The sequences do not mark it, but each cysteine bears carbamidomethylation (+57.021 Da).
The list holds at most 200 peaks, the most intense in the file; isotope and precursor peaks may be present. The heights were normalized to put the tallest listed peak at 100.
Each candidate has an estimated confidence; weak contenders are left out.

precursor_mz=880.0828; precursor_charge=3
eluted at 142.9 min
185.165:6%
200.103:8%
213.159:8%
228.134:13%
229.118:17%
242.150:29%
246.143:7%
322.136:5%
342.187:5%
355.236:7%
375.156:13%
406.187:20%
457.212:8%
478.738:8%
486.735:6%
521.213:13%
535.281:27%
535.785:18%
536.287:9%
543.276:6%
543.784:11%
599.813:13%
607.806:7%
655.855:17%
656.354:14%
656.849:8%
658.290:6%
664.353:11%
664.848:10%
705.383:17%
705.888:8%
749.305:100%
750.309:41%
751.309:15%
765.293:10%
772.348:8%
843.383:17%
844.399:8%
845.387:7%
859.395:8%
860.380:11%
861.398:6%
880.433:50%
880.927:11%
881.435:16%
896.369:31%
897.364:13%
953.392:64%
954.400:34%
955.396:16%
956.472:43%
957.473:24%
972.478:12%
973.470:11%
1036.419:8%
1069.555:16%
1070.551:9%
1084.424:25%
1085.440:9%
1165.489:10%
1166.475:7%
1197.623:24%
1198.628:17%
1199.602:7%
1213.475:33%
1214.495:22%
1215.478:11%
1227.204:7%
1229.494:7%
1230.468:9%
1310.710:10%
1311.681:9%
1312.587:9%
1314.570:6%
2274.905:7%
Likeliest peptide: APMLDESVIIQLVEM[Oxidation]GFPMDACR
Est. probability: 0.98
Backbone bonds with an ion: 10 of 22
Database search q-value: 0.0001
Organism: Cricetulus griseus
Observed mass: 2637.227 Da
What each peak is:
185.165  internal VI-CO
213.159  internal VI
229.118  internal LD
242.150  internal IQ
355.236  internal IIQ
375.156  y6++
406.187  y3
457.212  internal PMLD
521.213  y4
749.305  y6
750.309  y6 13C
751.309  y6 13C2
843.383  b8
896.369  y7
953.392  y8
954.400  y8 13C
955.396  y8 13C2
956.472  b9
957.473  b9 13C
1069.555  b10
1070.551  b10 13C
1197.623  b11
1198.628  b11 13C
1310.710  b12

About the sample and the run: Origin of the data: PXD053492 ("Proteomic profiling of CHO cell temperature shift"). Species: Cricetulus griseus. Protein cleavage by trypsin. Setup: Orbitrap Eclipse, HCD.